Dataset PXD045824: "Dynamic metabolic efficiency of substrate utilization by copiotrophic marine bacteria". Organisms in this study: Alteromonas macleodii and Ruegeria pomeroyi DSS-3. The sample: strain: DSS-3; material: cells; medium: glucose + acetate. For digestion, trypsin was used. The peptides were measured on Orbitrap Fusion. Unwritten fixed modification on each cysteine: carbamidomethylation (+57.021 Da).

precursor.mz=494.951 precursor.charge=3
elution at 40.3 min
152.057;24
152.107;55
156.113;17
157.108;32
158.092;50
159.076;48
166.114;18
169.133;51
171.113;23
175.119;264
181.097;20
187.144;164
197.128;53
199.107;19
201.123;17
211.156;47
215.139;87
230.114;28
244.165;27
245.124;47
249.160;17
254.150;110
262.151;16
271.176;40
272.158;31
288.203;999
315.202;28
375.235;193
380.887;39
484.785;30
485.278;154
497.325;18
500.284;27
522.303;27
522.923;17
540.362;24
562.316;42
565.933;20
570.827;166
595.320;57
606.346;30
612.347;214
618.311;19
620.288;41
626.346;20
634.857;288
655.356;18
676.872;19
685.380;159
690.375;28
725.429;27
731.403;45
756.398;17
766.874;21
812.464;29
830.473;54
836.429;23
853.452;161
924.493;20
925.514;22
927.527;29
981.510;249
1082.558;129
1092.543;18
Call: LTGAPTTGKRPDIR
Confidence: 99%
Elemental formula: C63H111N21O20
Calculated mass: 1481.8314 Da
Backbone bonds with an ion: 8 of 13
Taxon: Ruegeria pomeroyi
Measured neutral mass: 1481.831 Da
Interpreted peaks: 157.108 y1-H2O, 158.092 y1-NH3, 159.076 internal TG, 171.113 internal PT-CO, 175.119 y1, 181.097 internal PT-H2O, 187.144 a2, 197.128 b2-H2O, 199.107 internal PT, 215.139 b2, 230.114 internal TGA, 244.165 a3, 254.150 b3-H2O, 271.176 y2-NH3, 272.158 b3, 288.203 y2, 500.284 y4, 522.303 y9^2, 562.316 y10-NH3^2, 570.827 y10^2, 606.346 y11^2, 626.346 y12-NH3^2, 634.857 y12^2, 676.872 y13-NH3^2, 685.380 y13^2, 925.514 y8-NH3